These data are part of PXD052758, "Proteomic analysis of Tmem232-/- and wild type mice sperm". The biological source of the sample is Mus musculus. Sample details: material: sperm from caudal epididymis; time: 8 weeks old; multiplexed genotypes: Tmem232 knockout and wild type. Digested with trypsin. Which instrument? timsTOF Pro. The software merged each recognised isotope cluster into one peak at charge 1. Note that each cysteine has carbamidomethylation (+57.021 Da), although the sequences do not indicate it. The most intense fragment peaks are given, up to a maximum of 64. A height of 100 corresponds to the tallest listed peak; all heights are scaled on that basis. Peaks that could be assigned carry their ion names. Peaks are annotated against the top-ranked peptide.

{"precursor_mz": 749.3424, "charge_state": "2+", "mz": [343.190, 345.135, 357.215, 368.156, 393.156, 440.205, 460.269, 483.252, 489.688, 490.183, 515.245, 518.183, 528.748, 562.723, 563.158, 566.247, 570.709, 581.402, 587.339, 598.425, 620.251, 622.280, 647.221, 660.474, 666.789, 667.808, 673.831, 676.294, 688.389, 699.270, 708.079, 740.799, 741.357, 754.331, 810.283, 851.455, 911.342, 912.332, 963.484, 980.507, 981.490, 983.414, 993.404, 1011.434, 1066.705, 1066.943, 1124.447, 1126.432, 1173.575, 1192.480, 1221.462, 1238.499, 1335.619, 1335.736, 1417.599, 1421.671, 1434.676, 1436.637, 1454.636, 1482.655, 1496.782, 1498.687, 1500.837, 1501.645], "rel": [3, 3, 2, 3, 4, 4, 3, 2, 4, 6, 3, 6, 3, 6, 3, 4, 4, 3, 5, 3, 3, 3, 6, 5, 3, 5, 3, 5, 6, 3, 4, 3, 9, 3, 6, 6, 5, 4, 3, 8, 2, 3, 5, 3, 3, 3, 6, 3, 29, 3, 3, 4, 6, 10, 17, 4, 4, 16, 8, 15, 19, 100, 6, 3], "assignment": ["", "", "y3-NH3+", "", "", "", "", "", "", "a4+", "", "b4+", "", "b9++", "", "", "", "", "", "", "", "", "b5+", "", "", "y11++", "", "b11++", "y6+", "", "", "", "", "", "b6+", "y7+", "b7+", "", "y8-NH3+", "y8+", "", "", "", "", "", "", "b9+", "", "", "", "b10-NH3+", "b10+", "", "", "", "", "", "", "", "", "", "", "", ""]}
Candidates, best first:
  YCGHEYTVNNLK [99%]
Modifications: only the fixed ones
Chemical formula: C65H96N18O21S
Monoisotopic mass: 1496.6718 Da
Precursor mass error: -1.0 ppm
From protein: Hydroxyacylglutathione hydrolase, mitochondrial (Hagh, Q99KB8)
Protein positions: 219-230